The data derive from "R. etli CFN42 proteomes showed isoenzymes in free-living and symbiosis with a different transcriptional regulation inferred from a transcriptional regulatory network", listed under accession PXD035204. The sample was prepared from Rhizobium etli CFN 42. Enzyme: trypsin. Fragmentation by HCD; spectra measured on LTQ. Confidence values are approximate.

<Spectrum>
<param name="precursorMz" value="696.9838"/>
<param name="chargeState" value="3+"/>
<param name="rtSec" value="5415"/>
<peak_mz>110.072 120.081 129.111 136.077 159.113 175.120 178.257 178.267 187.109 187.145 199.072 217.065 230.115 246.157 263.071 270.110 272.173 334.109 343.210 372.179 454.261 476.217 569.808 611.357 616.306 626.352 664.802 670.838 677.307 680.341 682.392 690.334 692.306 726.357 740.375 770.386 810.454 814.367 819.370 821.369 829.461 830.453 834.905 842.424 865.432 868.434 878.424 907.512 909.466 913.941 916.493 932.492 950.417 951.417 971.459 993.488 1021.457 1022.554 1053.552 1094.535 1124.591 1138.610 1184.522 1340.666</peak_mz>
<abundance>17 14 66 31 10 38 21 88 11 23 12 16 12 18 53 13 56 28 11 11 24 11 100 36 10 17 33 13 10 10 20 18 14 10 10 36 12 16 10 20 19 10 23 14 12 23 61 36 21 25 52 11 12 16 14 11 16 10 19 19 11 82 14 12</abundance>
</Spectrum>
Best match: M[+15.9949]DASEAQTDAHSFAPLEPR (confident, 99%)
PTMs: oxidation on M1 | Molecular formula: C87H133N25O33S | Monoisotopic mass: 2087.9218 Da | Explained intensity: 38% | Backbone bonds with an ion: 14 of 18 | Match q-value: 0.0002 | Protein's organism: Rhizobium etli | Observed mass: 2087.930 Da | Residues the ladder does not order: A6-Q7, T8-D9, P15-E17
Assigned peaks: immonium H (110.072) | immonium F (120.081) | y1 (175.120) | b2-CH4SO (199.072) | b2 (263.071) | b3-CH4SO (270.110) | y2 (272.173) | b3 (334.109) | y5 (611.357) | y12 2+ (670.838) | y6 (682.392) | y13-NH3 2+ (726.357) | y14 2+ (770.386) | y7 (829.461) | y15 2+ (834.905) | y16 2+ (878.424) | y17 2+ (913.941) | y8 (916.493) | y18 2+ (971.459) | y9 (1053.552) | y10 (1124.591) | y12 (1340.666)